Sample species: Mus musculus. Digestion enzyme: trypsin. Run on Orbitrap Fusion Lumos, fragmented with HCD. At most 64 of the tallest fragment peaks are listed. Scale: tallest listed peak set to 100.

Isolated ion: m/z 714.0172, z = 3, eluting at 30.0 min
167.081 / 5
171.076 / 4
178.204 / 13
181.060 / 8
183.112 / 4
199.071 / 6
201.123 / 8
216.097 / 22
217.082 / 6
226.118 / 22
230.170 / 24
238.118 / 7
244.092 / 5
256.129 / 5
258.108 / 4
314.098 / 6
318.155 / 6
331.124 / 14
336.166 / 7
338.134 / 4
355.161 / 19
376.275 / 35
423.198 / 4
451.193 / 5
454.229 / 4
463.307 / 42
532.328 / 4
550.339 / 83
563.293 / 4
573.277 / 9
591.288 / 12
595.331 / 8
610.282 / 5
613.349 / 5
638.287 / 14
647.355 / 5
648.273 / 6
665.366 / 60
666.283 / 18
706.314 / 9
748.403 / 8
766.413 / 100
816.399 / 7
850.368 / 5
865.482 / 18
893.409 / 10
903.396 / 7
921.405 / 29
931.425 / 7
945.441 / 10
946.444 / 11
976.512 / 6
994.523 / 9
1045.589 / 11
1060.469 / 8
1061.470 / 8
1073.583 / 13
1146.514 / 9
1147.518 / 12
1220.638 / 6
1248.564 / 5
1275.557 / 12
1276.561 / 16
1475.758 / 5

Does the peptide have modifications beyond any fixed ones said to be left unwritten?
Yep: a TMT 6/10/11-plex tag on K18.

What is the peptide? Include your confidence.
SQDPTHPSAPQEVTDSSK(tmt), 0.99

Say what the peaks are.
183.112 → int(VT-H2O)
199.071 → b2-NH3+
201.123 → int(VT)
216.097 → b2+
217.082 → int(TD)
226.118 → int(PQ)
230.170 → whole tag
238.118 → int(PSA-H2O)
244.092 → int(QD)
256.129 → int(PSA)
258.108 → int(QE)
314.098 → b3-NH3+
318.155 → int(PTH-H2O)
331.124 → b3+
336.166 → int(PTH)
355.161 → int(PQE)
376.275 → y1+
423.198 → int(THPS)
451.193 → int(DPTH)
454.229 → int(PQEV)
463.307 → y2+
532.328 → y3-H2O+
550.339 → y3+
591.288 → int(PTHPSA)
610.282 → int(PSAPQE)
638.287 → b12++
647.355 → y4-H2O+
648.273 → b6-H2O+
665.366 → y4+
666.283 → b6+
748.403 → y5-H2O+
766.413 → y5+
850.368 → b8+
865.482 → y6+
893.409 → a9+
903.396 → b9-H2O+
921.405 → b9+
976.512 → y7-H2O+
994.523 → y7+
1146.514 → b11+
1147.518 → b11+ isotope
1275.557 → b12+
1276.561 → b12+ isotope

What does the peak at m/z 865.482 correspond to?
The ion at m/z 865.482 is y6+, corresponding to the last 6 residues (VTDSSK), charge 1+.

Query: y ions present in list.
y1, y2, y3, y4, y5, y6 and y7.

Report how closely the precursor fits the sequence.
We calculate m/z 714.0167, so the error is +0.7 ppm.

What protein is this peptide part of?
Serine/threonine-protein phosphatase 6 regulatory subunit 1 (Ppp6r1, Q7TSI3), residues 750 to 767.